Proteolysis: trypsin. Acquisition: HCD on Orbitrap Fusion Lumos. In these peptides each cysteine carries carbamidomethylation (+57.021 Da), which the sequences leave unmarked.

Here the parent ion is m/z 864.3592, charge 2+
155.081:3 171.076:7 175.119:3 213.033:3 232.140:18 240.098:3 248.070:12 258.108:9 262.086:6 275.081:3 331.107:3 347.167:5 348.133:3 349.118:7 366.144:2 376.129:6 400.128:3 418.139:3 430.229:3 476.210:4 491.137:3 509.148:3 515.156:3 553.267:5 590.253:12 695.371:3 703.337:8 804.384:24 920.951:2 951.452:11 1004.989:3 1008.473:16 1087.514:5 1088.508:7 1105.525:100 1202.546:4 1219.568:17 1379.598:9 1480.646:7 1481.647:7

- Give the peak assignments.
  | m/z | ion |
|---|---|
| 175.119 | y(1) +R |
| 232.140 | y(2) +G |
| 347.167 | y(3) +D |
| 476.210 | y(4) +E |
| 590.253 | y(5) +N |
| 703.337 | y(6) +L |
| 804.384 | y(7) +T |
| 951.452 | y(8) +F |
| 1008.473 | y(9) +G |
| 1105.525 | y(10) +P |
| 553.267 | y(10)^2 |
| 1219.568 | y(11) +N |
| 1379.598 | y(12) +C |
| 1480.646 | y(13) +T |
| 248.070 | b(2) +SC |
| 349.118 | b(3) +T |
| 509.148 | b(4) +C |
| 1087.514 | y(10)-H2O |
| 1088.508 | y(10)-NH3 |
| 1202.546 | y(11)-NH3 |
| 331.107 | b(3)-H2O |
| 491.137 | b(4)-H2O |
| 155.081 | int(PG) |
| 262.086 | int(CT) |
| 275.081 | int(CN) |
| 376.129 | int(TCN) |
| 1481.647 | y(13) M+1 |

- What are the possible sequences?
  SCTCNPGFTLNEDGR (confident)

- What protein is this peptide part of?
  Fibulin-5 (FBLN5, Q9UBX5), residues 189 to 203.

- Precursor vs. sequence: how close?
  Calc. m/z 864.3592, error 0.0 ppm.

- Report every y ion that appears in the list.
  y1, y2, y3, y4, y5, y6, y7, y8, y9, y10, y11, y12 and y13.

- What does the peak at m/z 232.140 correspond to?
  For m/z 232.140, the assignment is y(2): the last 2 residues (GR), charge 1+.